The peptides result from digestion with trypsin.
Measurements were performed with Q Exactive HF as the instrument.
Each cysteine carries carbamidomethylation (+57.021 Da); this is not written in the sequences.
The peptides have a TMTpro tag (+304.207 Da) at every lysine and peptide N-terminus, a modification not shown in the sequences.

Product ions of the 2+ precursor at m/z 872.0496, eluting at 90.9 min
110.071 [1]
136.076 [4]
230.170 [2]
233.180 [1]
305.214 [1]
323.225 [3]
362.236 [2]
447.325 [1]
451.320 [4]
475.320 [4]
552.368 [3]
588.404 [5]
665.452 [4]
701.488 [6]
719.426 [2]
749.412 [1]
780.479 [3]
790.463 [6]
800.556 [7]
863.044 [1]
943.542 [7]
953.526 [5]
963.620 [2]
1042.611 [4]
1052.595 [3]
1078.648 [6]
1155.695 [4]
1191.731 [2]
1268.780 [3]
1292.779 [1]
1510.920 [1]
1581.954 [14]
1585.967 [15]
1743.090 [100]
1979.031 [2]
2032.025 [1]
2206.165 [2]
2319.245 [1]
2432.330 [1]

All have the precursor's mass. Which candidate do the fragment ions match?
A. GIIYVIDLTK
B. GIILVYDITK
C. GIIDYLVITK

B. A count of matched b and y ions gives 13 for A, 17 for B and 11 for C.

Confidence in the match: confident
Peaks accounted for:
136.076 imm Y
305.214 intact tag
362.236 b1
447.325 a2
451.320 y1
475.320 b2
552.368 y2
588.404 b3
665.452 y3
701.488 b4
780.479 y4
800.556 b5
863.044 precursor-H2O++
943.542 y5
963.620 b6
1042.611 y6
1078.648 b7
1155.695 y7
1191.731 b8
1268.780 y8
1292.779 b9
1743.090 precursor